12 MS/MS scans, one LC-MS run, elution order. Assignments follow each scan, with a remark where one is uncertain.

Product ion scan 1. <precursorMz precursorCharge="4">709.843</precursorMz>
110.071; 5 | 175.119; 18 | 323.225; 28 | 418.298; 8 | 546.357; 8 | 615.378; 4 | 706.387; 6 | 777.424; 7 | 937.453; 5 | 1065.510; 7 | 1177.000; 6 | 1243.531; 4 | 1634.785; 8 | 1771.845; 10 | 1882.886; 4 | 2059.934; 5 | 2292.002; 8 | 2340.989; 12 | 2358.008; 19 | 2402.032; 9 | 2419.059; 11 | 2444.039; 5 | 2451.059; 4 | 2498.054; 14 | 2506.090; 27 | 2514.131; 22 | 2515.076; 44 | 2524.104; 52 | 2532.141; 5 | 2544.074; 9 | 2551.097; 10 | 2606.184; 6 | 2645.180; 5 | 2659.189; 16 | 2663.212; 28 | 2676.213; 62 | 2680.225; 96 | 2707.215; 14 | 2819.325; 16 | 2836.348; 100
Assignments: -
Best hit: unassigned

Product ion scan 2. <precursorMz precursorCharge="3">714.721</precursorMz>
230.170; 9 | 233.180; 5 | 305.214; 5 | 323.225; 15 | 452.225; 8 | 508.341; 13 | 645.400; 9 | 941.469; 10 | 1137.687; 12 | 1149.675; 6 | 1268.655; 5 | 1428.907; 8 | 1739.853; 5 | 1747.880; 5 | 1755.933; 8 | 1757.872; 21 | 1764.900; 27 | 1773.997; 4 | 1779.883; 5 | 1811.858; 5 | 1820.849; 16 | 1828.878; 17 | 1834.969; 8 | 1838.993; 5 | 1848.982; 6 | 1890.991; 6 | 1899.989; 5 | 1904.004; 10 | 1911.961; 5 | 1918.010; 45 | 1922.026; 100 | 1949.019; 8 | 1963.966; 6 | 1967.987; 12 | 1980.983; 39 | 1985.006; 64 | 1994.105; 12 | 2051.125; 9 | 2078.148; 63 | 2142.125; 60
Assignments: -
Best hit: no reliable match

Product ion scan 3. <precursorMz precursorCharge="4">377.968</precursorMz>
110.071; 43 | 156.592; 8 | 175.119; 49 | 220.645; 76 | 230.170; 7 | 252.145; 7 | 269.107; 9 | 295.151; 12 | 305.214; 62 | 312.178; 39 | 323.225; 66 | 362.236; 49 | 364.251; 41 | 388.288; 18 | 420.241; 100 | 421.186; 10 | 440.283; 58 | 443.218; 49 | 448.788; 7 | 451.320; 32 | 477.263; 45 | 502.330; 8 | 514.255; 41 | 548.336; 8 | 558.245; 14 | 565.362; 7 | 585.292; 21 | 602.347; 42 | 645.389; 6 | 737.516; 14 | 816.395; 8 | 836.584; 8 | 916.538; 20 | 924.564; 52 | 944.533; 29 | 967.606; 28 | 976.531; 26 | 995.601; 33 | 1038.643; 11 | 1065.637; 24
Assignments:
  175.119 y1 +R
  312.178 y2 +H
  156.592 y2++
  443.218 y3 +M
  514.255 y4 +A
  737.516 b1 +[TMTpro]-K[TMTpro]
  995.601 b3 +EE
  295.151 y2-NH3
  967.606 a3
  110.071 immonium H
  305.214 intact tag
Best hit: [TMTpro]-K[TMTpro]EEAMHR - 0.90
Theoretical neutral mass: 1507.8426 Da

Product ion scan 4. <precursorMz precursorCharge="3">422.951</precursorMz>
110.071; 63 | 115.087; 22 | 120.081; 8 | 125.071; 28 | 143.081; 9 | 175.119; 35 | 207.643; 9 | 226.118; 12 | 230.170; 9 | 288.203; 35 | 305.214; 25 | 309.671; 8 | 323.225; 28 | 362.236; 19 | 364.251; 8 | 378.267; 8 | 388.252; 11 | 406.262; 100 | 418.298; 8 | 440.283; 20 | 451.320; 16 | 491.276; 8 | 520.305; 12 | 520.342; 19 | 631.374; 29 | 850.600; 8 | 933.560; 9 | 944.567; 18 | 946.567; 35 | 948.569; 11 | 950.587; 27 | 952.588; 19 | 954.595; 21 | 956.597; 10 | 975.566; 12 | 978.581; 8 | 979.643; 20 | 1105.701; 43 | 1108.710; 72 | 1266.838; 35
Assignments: -
Best hit: no reliable match

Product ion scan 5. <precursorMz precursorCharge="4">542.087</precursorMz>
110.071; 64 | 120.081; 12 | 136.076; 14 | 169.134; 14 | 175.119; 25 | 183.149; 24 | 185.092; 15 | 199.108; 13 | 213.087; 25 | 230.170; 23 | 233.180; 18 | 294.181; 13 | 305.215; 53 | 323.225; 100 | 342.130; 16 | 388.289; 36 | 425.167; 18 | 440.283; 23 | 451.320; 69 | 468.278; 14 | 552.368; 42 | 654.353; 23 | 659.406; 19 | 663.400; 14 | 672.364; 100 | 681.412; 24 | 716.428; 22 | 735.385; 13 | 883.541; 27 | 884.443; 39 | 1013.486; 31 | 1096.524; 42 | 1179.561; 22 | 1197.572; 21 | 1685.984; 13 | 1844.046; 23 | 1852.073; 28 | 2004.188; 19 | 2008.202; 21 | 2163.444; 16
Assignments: -
Best hit: no peptide assigned

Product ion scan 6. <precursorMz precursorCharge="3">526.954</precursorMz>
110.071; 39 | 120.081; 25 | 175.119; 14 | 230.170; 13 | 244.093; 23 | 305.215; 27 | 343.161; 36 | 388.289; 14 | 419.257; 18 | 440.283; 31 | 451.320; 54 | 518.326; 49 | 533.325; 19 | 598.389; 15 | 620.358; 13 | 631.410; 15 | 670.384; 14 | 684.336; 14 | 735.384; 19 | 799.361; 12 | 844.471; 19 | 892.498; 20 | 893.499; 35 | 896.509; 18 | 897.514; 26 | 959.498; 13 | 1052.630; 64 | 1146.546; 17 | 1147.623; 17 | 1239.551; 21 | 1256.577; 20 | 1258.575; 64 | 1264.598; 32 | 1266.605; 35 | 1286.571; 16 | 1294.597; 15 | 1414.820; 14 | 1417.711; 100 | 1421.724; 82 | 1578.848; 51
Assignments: -
Best hit: none found

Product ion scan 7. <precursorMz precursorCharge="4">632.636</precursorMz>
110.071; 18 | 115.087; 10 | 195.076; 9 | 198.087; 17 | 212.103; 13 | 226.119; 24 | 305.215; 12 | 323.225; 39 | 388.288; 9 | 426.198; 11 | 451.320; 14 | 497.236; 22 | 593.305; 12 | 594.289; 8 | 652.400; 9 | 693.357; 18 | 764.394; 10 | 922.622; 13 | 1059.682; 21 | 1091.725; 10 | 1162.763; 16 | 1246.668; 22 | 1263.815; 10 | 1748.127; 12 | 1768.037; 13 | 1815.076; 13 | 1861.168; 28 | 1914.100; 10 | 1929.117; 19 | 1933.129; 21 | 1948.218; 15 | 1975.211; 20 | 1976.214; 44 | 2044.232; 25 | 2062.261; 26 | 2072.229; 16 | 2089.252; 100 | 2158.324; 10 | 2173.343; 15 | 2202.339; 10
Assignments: -
Best hit: no confident match

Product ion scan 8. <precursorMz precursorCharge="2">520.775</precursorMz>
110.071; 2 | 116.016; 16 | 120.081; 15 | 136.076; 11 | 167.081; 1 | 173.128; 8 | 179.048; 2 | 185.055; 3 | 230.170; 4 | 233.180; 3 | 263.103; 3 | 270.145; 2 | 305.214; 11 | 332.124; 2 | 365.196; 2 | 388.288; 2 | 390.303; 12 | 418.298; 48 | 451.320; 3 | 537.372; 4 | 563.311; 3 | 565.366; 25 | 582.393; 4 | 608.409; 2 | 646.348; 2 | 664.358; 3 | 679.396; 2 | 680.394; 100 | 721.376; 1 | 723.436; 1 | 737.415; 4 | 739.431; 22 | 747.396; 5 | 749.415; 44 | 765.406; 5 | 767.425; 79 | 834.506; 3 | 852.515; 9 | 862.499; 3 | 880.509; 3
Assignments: -
Best hit: unidentified

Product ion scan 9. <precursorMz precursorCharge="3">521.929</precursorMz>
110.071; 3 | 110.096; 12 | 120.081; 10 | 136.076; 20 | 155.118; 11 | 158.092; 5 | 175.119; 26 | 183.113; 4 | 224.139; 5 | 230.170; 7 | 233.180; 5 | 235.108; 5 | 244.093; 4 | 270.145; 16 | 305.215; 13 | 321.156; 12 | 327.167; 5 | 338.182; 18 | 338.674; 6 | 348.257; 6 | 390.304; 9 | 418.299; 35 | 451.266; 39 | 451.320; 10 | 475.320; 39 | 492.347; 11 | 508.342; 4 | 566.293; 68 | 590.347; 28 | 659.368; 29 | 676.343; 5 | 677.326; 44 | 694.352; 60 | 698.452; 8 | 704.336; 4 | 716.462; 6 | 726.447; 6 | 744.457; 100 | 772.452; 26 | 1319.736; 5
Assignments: -
Best hit: no confident match

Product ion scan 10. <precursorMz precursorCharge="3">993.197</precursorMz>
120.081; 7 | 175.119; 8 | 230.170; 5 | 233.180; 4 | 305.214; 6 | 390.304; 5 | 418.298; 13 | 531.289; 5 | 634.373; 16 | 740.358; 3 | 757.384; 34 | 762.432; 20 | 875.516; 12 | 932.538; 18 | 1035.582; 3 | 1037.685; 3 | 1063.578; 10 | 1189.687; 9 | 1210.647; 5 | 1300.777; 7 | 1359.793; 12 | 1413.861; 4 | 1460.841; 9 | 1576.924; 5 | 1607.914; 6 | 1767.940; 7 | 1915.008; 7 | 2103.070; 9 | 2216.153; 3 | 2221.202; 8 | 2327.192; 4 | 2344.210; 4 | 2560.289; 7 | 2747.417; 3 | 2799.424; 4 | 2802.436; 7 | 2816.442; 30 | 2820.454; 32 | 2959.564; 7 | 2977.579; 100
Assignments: -
Best hit: unassigned

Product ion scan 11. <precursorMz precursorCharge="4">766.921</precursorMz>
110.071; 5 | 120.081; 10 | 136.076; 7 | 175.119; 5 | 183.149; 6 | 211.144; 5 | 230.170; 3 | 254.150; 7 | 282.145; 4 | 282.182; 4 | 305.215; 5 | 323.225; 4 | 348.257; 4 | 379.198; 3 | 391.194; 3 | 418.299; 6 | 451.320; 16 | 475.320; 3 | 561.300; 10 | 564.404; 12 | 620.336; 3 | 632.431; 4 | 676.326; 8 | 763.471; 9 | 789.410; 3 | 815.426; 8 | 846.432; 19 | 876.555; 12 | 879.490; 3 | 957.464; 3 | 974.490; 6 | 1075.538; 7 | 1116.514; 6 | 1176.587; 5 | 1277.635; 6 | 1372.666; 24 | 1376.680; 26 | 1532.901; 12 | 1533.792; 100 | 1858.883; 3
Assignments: -
Best hit: none found

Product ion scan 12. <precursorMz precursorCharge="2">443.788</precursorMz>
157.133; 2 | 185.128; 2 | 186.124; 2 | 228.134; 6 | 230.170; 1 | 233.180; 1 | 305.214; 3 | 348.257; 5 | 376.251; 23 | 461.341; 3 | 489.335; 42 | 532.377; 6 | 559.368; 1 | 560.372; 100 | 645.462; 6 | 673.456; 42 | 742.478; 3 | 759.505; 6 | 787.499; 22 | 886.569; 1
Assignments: -
Best hit: no reliable match

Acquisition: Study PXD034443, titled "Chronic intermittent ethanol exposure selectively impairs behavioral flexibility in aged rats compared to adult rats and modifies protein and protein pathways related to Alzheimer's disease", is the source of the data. The sample derives from Rattus norvegicus. Hippocampus homogenized in 8 M urea/HEPES by sonication, reduced with TCEP, alkylated with iodoacetamide, trypsin digested; TMTpro labelled, fractionated, phosphopeptides enriched for phospho runs; analysed on Q Exactive HF. The sample: material: hippocampus; time: aged (70 weeks old at start); tmt mix: ethanol gavage and water gavage rats; fraction: 14. enzyme=trypsin. Spectrometer: Q Exactive HF.